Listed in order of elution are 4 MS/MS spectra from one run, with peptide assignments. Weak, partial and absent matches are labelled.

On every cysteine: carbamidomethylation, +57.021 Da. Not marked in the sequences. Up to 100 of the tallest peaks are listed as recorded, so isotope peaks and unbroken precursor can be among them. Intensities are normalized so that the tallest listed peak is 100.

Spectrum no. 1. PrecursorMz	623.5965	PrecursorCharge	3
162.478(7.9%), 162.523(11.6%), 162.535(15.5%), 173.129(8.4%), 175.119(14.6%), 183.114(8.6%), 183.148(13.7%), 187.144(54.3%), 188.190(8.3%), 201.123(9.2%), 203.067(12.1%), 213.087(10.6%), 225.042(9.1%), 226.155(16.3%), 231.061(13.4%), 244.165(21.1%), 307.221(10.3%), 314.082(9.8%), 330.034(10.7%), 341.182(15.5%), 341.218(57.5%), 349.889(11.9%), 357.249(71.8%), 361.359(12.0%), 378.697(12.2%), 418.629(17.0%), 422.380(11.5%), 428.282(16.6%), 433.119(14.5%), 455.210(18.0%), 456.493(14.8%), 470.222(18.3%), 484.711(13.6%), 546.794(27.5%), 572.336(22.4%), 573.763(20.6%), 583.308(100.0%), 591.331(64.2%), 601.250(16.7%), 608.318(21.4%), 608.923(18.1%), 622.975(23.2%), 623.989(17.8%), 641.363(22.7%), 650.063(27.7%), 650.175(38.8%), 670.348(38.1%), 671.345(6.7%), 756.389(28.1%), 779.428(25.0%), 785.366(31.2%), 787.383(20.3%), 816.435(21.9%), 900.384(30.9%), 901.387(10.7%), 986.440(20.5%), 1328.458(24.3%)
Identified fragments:
357.249,y3 +PLK
428.282,y4 +A
572.336,y6 +GS
226.155,b2 +KP
341.182,b3 +D
470.222,b4 +E
583.308,b5 +I
670.348,b6 +S
785.366,b7 +D
900.384,b8 +D
641.363,y7-98
756.389,y8-98
378.697,y8-98^2
986.440,y10-98
433.119,SDDD internal
455.210,PDEI internal
671.345,b6 isotope
901.387,b8 isotope
Best match: KPDEISDDDDS(ph)GSAPLK, probability 98%
Chemical formula: C73H118N19O36P | Share of listed intensity explained: 40% | Backbone bonds with an ion: 10 of 16

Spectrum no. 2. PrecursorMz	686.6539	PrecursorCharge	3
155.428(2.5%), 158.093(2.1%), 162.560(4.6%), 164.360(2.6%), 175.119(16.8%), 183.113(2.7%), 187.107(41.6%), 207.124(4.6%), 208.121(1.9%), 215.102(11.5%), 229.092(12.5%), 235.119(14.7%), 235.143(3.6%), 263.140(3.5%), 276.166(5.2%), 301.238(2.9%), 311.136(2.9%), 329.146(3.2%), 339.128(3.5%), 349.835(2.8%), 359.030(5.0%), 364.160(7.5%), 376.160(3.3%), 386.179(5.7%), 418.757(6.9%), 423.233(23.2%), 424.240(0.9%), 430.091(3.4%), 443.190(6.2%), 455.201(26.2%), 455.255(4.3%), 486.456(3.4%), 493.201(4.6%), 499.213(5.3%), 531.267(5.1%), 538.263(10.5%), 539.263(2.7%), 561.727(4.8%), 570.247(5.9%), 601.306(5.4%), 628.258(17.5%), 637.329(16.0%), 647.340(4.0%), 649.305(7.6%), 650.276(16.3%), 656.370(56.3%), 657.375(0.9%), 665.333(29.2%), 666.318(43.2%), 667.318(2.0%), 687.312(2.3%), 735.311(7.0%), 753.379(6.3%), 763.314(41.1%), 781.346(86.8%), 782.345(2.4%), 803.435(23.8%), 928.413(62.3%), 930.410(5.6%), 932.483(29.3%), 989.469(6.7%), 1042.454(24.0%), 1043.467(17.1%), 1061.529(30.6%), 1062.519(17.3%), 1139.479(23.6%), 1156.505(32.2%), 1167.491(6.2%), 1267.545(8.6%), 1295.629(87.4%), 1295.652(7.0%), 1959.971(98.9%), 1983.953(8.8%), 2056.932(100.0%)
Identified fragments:
175.119,y1 +R
656.370,y6
803.435,y7 +F
932.483,y8 +E
1061.529,y9 +E
531.267,y9^2
1295.629,y11 +PH
753.379,y13^2 +PI
386.179,b3 +NRD
763.314,b6 +S(ph)PI
499.213,b8^2 +PH
628.258,b10^2 +EE
158.093,y1-17
455.255,y4-17
455.201,b4-98
665.333,b6-98
364.160,PHE internal
493.201,PHEE internal
657.375,y6 isotope
Best match: NRDS(ph)PIPHEEFPSPLSR, probability 99%
Chemical formula: C86H133N26O31P | Share of listed intensity explained: 33% | Backbone bonds with an ion: 8 of 16

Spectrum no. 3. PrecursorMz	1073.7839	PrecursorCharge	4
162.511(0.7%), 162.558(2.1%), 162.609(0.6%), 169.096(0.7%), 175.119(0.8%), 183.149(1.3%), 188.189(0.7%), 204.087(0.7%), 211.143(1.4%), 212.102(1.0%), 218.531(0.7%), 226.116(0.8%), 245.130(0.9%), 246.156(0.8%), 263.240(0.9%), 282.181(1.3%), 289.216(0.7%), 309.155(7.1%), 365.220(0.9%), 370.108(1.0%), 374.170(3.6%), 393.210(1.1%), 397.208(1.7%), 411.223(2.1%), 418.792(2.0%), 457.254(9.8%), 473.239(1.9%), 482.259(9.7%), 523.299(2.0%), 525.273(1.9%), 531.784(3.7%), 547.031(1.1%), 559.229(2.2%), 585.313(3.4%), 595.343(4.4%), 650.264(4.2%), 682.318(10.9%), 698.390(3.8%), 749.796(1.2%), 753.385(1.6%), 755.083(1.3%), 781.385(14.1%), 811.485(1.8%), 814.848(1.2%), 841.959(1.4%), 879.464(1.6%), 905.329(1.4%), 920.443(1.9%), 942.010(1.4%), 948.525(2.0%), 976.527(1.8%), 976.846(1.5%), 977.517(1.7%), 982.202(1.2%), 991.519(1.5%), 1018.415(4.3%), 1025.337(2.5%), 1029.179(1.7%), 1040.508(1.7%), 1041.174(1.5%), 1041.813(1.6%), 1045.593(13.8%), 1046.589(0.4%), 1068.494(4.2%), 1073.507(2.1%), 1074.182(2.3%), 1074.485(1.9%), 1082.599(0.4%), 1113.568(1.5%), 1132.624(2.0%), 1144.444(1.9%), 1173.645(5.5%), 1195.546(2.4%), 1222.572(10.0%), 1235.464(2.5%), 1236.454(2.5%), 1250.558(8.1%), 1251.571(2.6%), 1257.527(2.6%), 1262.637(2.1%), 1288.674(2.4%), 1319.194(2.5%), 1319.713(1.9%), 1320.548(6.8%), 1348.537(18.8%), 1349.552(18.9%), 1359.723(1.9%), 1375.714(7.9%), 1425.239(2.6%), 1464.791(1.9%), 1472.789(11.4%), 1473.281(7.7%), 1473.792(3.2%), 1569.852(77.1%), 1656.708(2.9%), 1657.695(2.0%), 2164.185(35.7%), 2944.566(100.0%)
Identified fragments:
175.119,y1 +R
246.156,y2 +A
457.254,y4 +PN
585.313,y5 +Q
698.390,y6 +L
811.485,y7 +L
948.525,y8 +H
1045.593,y9 +P
523.299,y9^2
1173.645,y10 +Q
1288.674,y11 +D
1359.723,y12 +A
1472.789,y13 +L
1569.852,y14 +P
841.959,y15^2 +I
942.010,y17^2 +EA
977.517,y18^2 +A
2164.185,y20 +PL
1082.599,y20^2
755.083,y21^3 +V
879.464,y24^3 +PFE
1375.714,y25^2 +N
2944.566,y27 +PP
982.202,y27^3
905.329,b7
1018.415,b8 +L
1235.464,b10 +GC
1348.537,b11 +I
1656.708,b14 +PPN
559.229,b5-98
920.443,b8-98
1250.558,b11-98
1320.548,a11
183.149,IP-28 internal
211.143,IP internal
212.102,PN internal
245.130,PF internal
282.181,PLA internal
309.155,PPN internal
374.170,PFE internal
397.208,PLAD internal
411.223,PLAE internal
473.239,PFEV internal
482.259,PLAEA internal
595.343,PLAEAI internal
682.318,PPNPFE internal
1046.589,y9 isotope
1251.571,b11-98 isotope
1349.552,b11 isotope
1473.792,y13 isotope
Best match: RSDS(ph)MTFLGCIPPNPFEVPLAEAIPLADQPHLLQPNAR, probability 45%; or RS(ph)DSMTFLGCIPPNPFEVPLAEAIPLADQPHLLQPNAR, probability 45%; or RSDSMT(ph)FLGCIPPNPFEVPLAEAIPLADQPHLLQPNAR, probability 10%

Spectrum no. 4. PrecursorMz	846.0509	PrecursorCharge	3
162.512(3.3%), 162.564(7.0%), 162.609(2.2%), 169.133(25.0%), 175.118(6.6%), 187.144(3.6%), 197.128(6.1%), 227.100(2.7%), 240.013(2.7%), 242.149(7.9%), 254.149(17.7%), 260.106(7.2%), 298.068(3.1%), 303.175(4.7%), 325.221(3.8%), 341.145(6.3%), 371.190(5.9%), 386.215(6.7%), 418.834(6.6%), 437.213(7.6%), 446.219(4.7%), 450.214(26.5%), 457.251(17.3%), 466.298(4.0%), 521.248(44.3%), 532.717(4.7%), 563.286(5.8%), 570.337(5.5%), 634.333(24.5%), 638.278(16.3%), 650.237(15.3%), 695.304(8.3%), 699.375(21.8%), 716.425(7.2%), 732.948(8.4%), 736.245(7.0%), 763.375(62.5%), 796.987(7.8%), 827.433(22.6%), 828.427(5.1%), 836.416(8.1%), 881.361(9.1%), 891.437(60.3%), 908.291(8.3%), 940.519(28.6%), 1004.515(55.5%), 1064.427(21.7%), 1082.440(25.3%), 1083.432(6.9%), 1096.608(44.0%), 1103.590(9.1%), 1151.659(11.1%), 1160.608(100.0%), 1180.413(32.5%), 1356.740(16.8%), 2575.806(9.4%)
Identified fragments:
175.118,y1 +R
303.175,y2 +Q
450.214,y3 +M(ox)
521.248,y4 +A
634.333,y5 +L
763.375,y6 +E
891.437,y7 +Q
446.219,y7^2
1004.515,y8 +L
1103.590,y9 +V
1160.608,y10 +G
1356.740,y12 +PV
736.245,b7
908.291,b9 +GD
1180.413,b12 +ASN
386.215,y3-64
457.251,y4-64
570.337,y5-64
699.375,y6-64
827.433,y7-64
437.213,y7-18^2
940.519,y8-64
1096.608,y10-64
341.145,b4-98
638.278,b7-98
695.304,b8-98
881.361,b10-98
1082.440,b12-98
169.133,PV-28 internal
197.128,PV internal
227.100,PE internal
242.149,LQ internal
254.149,PVG internal
371.190,LQE internal
466.298,PVGVL internal
Best match: DGVS(ph)PEAGDASNPVGVLQELAM(ox)QR, probability 99%
Chemical formula: C101H167N30O42PS | Share of listed intensity explained: 83% | Backbone bonds with an ion: 13 of 23

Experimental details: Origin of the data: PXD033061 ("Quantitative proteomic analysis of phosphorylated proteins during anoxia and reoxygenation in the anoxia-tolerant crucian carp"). Organism: Carassius carassius. The study asks how protein phosphorylation in the brain and liver of the anoxia-tolerant crucian carp changes during anoxia and reoxygenation. Fish were kept 5 days in normoxia, 5 days in anoxia, or 5 days in anoxia followed by 1 day of reoxygenation, and phosphopeptides were quantified label-free. This deposit holds only brain runs. Sample details: material: brain; extract: phosphopeptides (TiO2 enrichment). Cleavage enzyme: trypsin. Instrument used: Q Exactive.